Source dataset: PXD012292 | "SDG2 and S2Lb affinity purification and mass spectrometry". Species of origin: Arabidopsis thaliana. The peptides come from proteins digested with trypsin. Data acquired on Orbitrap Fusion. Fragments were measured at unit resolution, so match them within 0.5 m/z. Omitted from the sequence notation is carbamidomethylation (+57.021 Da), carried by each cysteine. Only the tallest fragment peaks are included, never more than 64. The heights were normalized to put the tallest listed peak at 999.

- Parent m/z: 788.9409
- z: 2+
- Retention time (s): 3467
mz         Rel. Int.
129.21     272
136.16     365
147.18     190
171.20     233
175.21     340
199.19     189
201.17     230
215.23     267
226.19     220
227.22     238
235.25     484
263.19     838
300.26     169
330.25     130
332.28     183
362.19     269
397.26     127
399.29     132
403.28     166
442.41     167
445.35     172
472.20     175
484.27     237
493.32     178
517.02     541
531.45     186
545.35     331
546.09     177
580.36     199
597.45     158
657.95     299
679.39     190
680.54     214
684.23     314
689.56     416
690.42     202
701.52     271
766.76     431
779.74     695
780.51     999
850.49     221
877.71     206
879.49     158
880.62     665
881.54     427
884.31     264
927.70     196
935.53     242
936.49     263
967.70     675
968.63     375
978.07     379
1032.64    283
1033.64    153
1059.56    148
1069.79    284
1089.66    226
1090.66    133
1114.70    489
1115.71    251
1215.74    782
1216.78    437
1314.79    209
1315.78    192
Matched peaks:
147.18  y1
397.26  y3
484.27  y4
597.45  y5
880.62  y8
967.70  y9
1114.70  y10
1215.74  y11
1314.79  y12
657.95  y12^2
263.19  b2
362.19  b3
129.21  y1-18
580.36  y5-17
445.35  b4-18
679.39  b6-18
235.25  a2
779.74  prec-18^2
136.16  Y immonium
881.54  y8 iso1
968.63  y9 iso1
1115.71  y10 iso1
1216.78  y11 iso1
1315.78  y12 iso1
Peptide call: VYVTFSPVSISHIK
How sure: 99%
Modifications: none
Precursor mass error: +0.7 ppm
Share of listed intensity explained: 47%
Cleavages seen: 9 of 13
Order not fixed by the main ion series: V1-Y2, P7-S9, H12-I13